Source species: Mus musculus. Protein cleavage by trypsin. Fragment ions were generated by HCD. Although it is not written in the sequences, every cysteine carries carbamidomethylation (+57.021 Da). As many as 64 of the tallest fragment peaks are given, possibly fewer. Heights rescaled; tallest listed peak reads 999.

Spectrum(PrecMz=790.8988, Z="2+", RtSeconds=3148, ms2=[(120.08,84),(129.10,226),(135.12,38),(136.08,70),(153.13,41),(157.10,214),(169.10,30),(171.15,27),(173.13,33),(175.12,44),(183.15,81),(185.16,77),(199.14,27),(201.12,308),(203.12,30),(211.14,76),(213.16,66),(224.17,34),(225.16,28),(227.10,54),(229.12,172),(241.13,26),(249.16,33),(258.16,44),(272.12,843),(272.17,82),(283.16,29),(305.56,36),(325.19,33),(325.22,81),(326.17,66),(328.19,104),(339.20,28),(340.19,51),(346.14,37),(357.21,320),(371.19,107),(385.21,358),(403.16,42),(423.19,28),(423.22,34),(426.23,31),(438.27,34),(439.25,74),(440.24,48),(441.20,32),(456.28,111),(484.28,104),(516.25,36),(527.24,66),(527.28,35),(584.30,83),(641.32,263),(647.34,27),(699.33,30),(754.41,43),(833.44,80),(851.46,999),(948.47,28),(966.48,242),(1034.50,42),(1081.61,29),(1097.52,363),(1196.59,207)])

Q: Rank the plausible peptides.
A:
1. GVDIVMDPLGGSDTAK(+6) (prob. 0.99)

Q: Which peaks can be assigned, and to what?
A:
- 129.10: a2
- 135.12: y1-H2O
- 153.13: y1
- 157.10: b2
- 183.15: internal-PL-CO
- 185.16: internal-IV-CO
- 201.12: internal-DI-CO
- 211.14: internal-PL
- 213.16: internal-IV
- 224.17: y2
- 229.12: internal-DI
- 272.12: b3
- 325.19: internal-PLGG
- 325.22: y3
- 326.17: internal-DPL
- 328.19: internal-VDI
- 346.14: internal-VMD
- 357.21: a4
- 385.21: b4
- 426.23: y9 2+
- 440.24: y4
- 456.28: a5
- 484.28: b5
- 527.28: y5
- 584.30: y6
- 641.32: y7
- 754.41: y8
- 833.44: y9-H2O
- 851.46: y9
- 948.47: y10-H2O
- 966.48: y10
- 1097.52: y11
- 1196.59: y12

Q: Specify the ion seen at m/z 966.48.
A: The ion y10 accounts for m/z 966.48: the last 10 residues (DPLGGSDTAK), charge 1+.

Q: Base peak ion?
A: The m/z 851.46 peak is y9, meaning the last 9 residues (PLGGSDTAK), charge 1+.

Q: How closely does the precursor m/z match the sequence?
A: Referenced to the computed m/z of 790.9002, the error is -1.8 ppm.